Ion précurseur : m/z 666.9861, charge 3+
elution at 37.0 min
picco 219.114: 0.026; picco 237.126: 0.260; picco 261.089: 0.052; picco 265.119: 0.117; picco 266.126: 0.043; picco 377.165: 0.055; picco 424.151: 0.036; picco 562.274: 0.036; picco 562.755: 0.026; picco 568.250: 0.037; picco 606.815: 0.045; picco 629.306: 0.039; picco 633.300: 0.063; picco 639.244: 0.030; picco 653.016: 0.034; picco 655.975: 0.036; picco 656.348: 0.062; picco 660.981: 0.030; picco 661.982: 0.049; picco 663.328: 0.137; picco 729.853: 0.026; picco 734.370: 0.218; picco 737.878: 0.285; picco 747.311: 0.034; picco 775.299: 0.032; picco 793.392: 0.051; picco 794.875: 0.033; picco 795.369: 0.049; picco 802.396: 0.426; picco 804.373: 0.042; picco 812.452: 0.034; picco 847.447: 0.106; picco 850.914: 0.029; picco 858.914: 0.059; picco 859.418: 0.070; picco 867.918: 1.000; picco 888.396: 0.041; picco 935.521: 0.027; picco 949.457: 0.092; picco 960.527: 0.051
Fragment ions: y3 = 377.165, y5 = 562.274, y6 = 663.328, y7 = 734.370, y8 = 847.447, y9 = 960.527, y11++ = 606.815, y12++ = 656.348, y13++ = 737.878, y14++ = 802.396, y15++ = 867.918, y16++ = 949.457, b2 = 265.119, b10++ = 633.300, y14-H2O++ = 793.392, y15-H2O++ = 858.914, y15-NH3++ = 859.418, a2 = 237.126, p-H2O+++ = 660.981, int ME = 261.089, int YME = 424.151
Peptide call: TYMEYVDHLIATGKDDK, probability 0.99
Calculated monoisotopic mass: 1997.9404 Da; Error: -2.0 ppm; Share of listed intensity explained: 83%; Measured neutral mass: 1997.936 Da; Order not shown by the fragments: D7-H8, G13-K14, D15-K17

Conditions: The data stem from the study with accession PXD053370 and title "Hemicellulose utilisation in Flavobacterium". organism=Flavobacterium sp. F52. Recorded for this sample: strain: DSM2064 (UW101); material: whole cells; medium: minimal A medium with xyloglucan. Protease for the digest: trypsin. Instrument = Orbitrap Fusion.